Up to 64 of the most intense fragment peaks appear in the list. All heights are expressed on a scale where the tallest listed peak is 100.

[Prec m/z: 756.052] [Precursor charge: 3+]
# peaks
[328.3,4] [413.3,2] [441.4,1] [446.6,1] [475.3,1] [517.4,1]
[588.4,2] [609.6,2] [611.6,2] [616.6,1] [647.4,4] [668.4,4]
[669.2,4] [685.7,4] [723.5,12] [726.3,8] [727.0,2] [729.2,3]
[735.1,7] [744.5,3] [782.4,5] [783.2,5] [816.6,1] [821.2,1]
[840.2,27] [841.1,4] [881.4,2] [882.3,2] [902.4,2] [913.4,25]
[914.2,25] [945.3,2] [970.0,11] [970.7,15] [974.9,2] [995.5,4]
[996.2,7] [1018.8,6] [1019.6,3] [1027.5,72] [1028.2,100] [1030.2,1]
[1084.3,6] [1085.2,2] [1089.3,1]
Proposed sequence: VLDLM[+15.9949]DLDNSQDKFVWAIK (confident, 99%)
Explained intensity: 44%
Backbone bonds with an ion: 8 of 18
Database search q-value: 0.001
Source protein: Adenylosuccinate synthetase (purA, B1XIL5)
Labelled peaks:
* 611.6 = y10(2+)
* 668.4 = y11(2+)
* 726.3 = y12(2+)
* 782.4 = y13(2+)
* 840.2 = y14(2+)
* 970.0 = y16(2+)
* 1027.5 = y17(2+)
* 1084.3 = y18(2+)
* 723.5 = y18(3+)
* 328.3 = b3
* 913.4 = y15(2+) or b8-18

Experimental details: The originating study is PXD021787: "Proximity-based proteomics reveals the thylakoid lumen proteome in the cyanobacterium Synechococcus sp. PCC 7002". Species in the dataset: Synechococcus sp. and Picosynechococcus sp. PCC 7002. Sample details: strain: PCC 7002; material: cells; medium: A+ medium, 37 °C, continuous light; treatment: biotin-phenol 2.5 mM 30 min then H2O2 10 mM 1 min (APEX2 labelling); extract: streptavidin enrichment of biotinylated proteins, on-bead trypsin digest. Proteins were subjected to digestion with trypsin. Spectra were acquired on Q Exactive HF-X. Fragment masses are of low resolution, good to about 0.5 m/z.